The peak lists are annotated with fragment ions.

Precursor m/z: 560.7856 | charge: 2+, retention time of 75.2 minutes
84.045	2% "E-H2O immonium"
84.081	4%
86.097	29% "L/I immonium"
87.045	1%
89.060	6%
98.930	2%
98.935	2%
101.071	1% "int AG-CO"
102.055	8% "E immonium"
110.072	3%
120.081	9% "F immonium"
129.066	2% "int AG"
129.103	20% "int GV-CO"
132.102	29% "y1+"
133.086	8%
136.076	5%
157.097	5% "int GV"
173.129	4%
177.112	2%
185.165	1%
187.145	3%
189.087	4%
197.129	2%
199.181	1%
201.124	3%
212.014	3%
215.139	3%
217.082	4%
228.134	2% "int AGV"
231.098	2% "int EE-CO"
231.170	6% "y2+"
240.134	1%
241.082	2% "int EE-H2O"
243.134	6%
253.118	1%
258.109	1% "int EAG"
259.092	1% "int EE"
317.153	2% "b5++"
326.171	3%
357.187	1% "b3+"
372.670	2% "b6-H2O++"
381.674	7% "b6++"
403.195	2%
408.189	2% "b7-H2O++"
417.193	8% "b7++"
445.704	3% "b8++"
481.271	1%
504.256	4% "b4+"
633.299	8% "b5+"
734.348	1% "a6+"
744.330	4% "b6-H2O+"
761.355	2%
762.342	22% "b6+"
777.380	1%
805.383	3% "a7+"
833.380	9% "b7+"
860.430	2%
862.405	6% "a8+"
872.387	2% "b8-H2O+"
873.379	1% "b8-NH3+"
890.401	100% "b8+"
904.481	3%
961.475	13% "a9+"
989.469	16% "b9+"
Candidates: {"REAFEEAGVL": "very high"}
Mods: none | Calculated mass: 1119.5560 Da | Explained intensity: 80% | Cleavages seen: 7 of 9 | Order not shown by the fragments: R1-A3

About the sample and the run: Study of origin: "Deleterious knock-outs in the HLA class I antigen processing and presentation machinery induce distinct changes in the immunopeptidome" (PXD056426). Biological source: Homo sapiens. The sample: strain: HAP1; material: cultured cells; extract: HLA class I immunopeptides (W6/32 immunoprecipitation). Keep in mind that nobody digested this sample with a protease before measuring it. Note that the data were acquired on Q Exactive HF with HCD fragmentation.